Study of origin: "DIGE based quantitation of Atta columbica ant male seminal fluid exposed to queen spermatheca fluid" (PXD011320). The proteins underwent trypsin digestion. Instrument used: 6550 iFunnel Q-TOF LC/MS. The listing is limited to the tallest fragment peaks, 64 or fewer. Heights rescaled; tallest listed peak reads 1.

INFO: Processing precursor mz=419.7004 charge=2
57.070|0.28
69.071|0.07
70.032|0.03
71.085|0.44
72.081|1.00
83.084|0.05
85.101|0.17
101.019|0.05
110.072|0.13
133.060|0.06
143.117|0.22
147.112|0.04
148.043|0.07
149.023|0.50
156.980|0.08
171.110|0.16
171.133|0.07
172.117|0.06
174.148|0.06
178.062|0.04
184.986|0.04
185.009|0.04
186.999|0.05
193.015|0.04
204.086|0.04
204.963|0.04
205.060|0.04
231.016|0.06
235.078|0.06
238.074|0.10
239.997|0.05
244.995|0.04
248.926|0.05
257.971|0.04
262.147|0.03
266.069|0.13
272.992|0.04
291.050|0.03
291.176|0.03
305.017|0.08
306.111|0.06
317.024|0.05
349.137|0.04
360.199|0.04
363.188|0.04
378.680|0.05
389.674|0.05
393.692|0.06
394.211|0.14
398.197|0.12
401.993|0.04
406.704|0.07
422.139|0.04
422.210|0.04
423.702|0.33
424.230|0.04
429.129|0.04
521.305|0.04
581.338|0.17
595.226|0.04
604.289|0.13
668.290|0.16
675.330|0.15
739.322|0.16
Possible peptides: no reliable match